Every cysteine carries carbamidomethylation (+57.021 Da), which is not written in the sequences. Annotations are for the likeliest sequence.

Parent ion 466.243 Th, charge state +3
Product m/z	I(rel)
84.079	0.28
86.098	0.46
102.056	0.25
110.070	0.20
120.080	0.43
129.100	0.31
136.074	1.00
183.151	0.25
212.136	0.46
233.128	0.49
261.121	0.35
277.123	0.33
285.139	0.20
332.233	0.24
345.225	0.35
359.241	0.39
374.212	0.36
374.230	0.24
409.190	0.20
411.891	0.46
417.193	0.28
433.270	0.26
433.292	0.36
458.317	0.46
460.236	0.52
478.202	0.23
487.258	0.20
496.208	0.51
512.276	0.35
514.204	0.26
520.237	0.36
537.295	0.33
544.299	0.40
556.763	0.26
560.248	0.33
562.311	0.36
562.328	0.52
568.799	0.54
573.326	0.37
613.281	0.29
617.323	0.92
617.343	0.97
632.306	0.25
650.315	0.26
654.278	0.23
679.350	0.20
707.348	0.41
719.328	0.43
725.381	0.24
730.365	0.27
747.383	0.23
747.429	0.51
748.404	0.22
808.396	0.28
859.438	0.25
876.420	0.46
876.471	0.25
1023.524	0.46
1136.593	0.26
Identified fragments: 136.074 immonium Y, 617.323 y11 2+, 568.799 y10 2+, 460.236 prec-H2O 3+, 562.328 y5, 233.128 a2, 1023.524 y9, 86.098 immonium L/I, 120.080 immonium F, 707.348 b6, 544.299 y5-H2O, 374.212 b3, 261.121 b2, 84.079 immonium K-NH3, 730.365 y7-NH3, 650.315 b5, 1136.593 y10, 433.270 y4, 102.056 immonium E, 632.306 b5-H2O, 332.233 y3, 487.258 int PLFE
Interpretation: YPLFEGQETGKK [99%]
Modified residues: none; Chemical formula: C64H97N15O20; Explained intensity: 42%; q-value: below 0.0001; Protein's organism: Homo sapiens; Neutral mass: 1395.707 Da

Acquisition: Sample: Homo sapiens. Digestion was done with trypsin. The mass spectrometer used for acquisition was TripleTOF 5600.